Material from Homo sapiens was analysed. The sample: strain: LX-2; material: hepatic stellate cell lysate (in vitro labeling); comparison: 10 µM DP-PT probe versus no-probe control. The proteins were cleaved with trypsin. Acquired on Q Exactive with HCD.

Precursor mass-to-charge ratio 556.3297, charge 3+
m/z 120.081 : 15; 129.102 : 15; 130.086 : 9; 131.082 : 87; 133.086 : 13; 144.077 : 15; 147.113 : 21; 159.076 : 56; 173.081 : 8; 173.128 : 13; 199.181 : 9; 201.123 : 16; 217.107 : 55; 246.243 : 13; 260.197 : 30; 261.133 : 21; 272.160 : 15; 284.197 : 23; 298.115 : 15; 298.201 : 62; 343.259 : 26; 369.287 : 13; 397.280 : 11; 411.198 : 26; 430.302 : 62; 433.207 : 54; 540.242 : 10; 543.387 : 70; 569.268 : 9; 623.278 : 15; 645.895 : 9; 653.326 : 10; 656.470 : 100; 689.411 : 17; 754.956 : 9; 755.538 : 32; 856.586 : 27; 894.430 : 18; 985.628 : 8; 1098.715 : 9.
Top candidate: SALSGH[Oxidation]LETVILGLLK (favoured, 70%); something else (outside chance, 30%)
Precursor neutral mass: 1665.967 Da
Fragment assignments: 656.470 = y(6), 131.082 = a(2), 543.387 = y(5), 430.302 = y(4), 159.076 = b(2), 755.538 = y(7), 260.197 = y(2), 856.586 = y(8), 411.198 = int. LSGH[Oxidation], 284.197 = int. ILG, 147.113 = y(1), 894.430 = b(9)-H2O, 689.411 = y(13)-H2O^2, 201.123 = int. LS, 129.102 = y(1)-H2O, 272.160 = b(3), 298.115 = int. SGH[Oxidation], 173.128 = int. LS-CO, 397.280 = int. ILGL, 645.895 = y(12)-H2O^2, 754.956 = y(14)^2, 130.086 = y(1)-NH3, 569.268 = b(6), 1098.715 = y(10), 985.628 = y(9)